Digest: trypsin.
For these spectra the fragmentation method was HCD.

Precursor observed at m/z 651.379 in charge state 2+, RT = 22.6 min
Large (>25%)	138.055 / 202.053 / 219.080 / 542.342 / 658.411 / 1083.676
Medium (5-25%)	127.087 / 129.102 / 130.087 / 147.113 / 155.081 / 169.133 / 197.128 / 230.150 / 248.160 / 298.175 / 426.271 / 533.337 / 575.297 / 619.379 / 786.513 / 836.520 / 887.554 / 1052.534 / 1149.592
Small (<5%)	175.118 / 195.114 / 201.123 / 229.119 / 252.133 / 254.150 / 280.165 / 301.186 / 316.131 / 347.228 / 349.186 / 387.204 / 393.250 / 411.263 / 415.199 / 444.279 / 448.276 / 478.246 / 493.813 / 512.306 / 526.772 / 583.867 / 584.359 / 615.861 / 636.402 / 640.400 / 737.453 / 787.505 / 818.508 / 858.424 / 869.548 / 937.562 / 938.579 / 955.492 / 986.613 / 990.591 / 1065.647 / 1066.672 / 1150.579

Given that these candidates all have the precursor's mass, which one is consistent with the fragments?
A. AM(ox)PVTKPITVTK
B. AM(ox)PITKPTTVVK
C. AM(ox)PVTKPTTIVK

Answer: A (AM(ox)PVTKPITVTK).

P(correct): 99%
Annotation: y(1)-H2O (129.102), y(1)-NH3 (130.087), y(1) (147.113), b(2)-CH4SO (155.081), PV-CO internal (169.133), PV internal (197.128), VT internal (201.123), b(2) (219.080), y(2)-H2O (230.150), y(2) (248.160), b(3)-CH4SO (252.133), PVT-H2O internal (280.165), PVT internal (298.175), b(3) (316.131), y(3) (347.228), a(4) (387.204), PITV internal (411.263), b(4) (415.199), PVTK internal (426.271), y(8)²⁺ (444.279), y(4) (448.276), y(9)²⁺ (493.813), PITVT internal (512.306), y(10)-H2O²⁺ (533.337), y(10)²⁺ (542.342), y(11)²⁺ (615.861), parent-CH4SO²⁺ (619.379), y(6)-H2O (640.400), y(6) (658.411), y(7) (786.513), y(8)-H2O (869.548), y(8) (887.554), y(9) (986.613), b(10)-CH4SO (990.591), y(10) (1083.676)